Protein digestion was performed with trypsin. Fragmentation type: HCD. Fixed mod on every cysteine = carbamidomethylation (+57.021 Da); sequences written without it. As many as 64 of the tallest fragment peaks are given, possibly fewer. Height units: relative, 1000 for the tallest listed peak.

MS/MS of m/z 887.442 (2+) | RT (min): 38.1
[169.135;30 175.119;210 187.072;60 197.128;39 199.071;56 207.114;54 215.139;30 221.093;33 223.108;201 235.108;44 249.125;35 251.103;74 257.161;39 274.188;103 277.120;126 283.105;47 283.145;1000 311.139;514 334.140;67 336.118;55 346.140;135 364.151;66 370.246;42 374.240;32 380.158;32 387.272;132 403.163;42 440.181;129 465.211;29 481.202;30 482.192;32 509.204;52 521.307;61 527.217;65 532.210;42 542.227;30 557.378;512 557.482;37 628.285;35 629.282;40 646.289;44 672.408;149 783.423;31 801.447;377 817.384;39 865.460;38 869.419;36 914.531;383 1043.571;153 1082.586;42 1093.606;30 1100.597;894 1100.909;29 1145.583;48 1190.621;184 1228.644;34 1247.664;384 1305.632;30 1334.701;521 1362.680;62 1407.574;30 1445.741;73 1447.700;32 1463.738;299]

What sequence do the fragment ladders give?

The precursor sits at m/z 887.442 with charge 2+, so the neutral mass is 1772.869 Da.

y series (read from the C-terminus; start 19.018, water plus a proton):
y1 175.119: +156.101 = R
y2 274.188: +99.069 = V
y3 387.272: +113.084 = L/I
y5 557.378: +170.106 = tentatively A + V, or G + L/I, order unknown
y6 672.408: +115.030 = D
y7 801.447: +129.039 = E
y8 914.531: +113.084 = L/I
y9 1043.571: +129.040 = E
y10 1100.597: +57.026 = G
y11 1247.664: +147.067 = F
y12 1334.701: +87.037 = S
y13 1463.738: +129.037 = E
The whole peptide (MH+) lies 310.14 above the last y ion, matching tentatively F + Y, order unknown

For the b series, read from the N-terminus and start from a proton (1.007):
b2 311.139: +310.132 = tentatively F + Y, order unknown
b3 440.181: +129.042 = E
b4 527.217: +87.036 = S

The steps fix [310.132]ESFGELED[170.106]LVR, where a mass stands for residues that they leave open. L stands for leucine or isoleucine, which have the same mass.

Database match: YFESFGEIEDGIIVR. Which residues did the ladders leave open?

YF weighs 310.132, for the gap of 310.132.
GI weighs 170.106, for the gap of 170.106.
Peptide mass: 1772.862 Da (calculated).

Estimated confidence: 99%
Interpreted peaks: 175.119 = y1, 274.188 = y2, 387.272 = y3, 557.378 = y5, 672.408 = y6, 801.447 = y7, 914.531 = y8, 1043.571 = y9, 1100.597 = y10, 1247.664 = y11, 1334.701 = y12, 1463.738 = y13, 311.139 = b2, 440.181 = b3, 527.217 = b4, 257.161 = y2-NH3, 370.246 = y3-NH3, 1082.586 = y10-H2O, 1445.741 = y13-H2O, 509.204 = b4-H2O, 283.145 = a2, 187.072 = int. GE, 207.114 = int. SF-CO, 235.108 = int. SF, 249.125 = int. FE-CO, 277.120 = int. FE, 334.140 = int. FGE, 346.140 = int. FES-H2O, 364.151 = int. FES